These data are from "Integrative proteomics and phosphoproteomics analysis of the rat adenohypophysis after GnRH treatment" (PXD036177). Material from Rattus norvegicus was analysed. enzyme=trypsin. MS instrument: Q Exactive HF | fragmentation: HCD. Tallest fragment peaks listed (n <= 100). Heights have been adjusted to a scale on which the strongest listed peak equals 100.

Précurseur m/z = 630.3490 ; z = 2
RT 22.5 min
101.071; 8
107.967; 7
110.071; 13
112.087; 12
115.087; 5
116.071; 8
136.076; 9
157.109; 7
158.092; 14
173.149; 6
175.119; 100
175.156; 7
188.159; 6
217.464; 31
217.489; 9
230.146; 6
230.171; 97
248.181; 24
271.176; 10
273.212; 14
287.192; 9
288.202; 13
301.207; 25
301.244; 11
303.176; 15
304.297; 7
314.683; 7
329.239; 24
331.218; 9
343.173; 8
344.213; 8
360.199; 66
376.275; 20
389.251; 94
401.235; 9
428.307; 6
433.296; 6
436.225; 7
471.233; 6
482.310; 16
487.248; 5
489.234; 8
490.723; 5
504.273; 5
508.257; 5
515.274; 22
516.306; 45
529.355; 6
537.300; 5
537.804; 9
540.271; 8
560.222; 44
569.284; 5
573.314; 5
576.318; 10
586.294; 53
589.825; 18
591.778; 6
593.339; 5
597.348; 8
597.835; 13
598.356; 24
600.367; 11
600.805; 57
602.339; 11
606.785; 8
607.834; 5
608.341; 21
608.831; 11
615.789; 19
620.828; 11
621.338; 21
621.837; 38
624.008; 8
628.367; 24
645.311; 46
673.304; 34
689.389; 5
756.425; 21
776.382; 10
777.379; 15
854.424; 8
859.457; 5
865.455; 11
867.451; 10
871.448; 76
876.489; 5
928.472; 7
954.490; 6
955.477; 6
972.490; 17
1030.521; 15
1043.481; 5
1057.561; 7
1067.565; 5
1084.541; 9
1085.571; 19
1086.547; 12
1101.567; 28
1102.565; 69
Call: (+229.16)-GNNLQDTLR (0.99)
Precursor mass error: +0.2 ppm
Backbone bonds with an ion: 8 of 8
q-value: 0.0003
Taxon: Rattus norvegicus
Matched peaks: Q immonium (101.071) | R-NH3 immonium (112.087) | y1-H2O (157.109) | y1-NH3 (158.092) | y1 (175.119) | tag ion (230.171) | y2-NH3 (271.176) | b1 (287.192) | y2 (288.202) | y3 (389.251) | b2 (401.235) | y8(2+) (487.248) | y4 (504.273) | b3 (515.274) | a4 (600.367) | precursor-H2O(2+) (621.338) | precursor-NH3(2+) (621.837) | b4 (628.367) | b5 (756.425) | b6-NH3 (854.424) | y7 (859.457) | b6 (871.448) | b7-H2O (954.490) | b7-NH3 (955.477) | b7 (972.490) | b8-H2O (1067.565) | b8 (1085.571)